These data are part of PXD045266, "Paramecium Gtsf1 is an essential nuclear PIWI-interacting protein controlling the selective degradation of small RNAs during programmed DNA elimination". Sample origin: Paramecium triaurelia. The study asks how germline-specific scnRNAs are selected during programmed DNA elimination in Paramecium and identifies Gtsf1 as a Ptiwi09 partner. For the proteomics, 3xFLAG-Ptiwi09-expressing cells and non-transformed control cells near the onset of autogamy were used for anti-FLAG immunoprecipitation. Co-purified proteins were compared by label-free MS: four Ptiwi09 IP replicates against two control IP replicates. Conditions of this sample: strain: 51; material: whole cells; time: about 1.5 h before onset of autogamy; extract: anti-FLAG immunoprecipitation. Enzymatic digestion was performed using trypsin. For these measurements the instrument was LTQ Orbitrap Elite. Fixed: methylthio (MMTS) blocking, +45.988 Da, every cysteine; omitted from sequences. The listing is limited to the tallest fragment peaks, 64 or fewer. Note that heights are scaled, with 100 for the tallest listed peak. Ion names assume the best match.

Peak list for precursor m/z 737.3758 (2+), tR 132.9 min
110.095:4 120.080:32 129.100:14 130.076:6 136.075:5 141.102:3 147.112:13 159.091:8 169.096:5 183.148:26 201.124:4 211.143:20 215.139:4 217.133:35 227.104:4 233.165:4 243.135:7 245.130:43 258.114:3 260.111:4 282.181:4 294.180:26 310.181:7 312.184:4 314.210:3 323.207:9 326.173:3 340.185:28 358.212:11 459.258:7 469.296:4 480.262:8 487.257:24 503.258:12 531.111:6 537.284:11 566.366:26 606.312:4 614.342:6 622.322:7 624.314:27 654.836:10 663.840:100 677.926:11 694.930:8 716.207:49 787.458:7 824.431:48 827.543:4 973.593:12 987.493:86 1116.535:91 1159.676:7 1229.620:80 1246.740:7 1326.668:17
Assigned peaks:
  147.112 y1
  294.180 y2
  480.262 y3
  537.284 y4
  624.314 y5
  824.431 y7
  987.493 y8
  1116.535 y9
  1229.620 y10
  1326.668 y11
  663.840 y11(2+)
  245.130 b2
  358.212 b3
  487.257 b4
  606.312 y5-18
  654.836 y11-18(2+)
  217.133 a2
  459.258 a4
  183.148 internal-PL-28
  201.124 internal-SI
  211.143 internal-PL
  215.139 internal-LE-28
  243.135 internal-LE
  340.185 internal-PLE
  120.080 imm. F
  136.075 imm. Y
  159.091 imm. W
Top candidate: FPLEYSISGWFK
Certainty: 50%
Not ruled out: FPLEYSLSGWFK, 50%
Observed mass: 1472.737 Da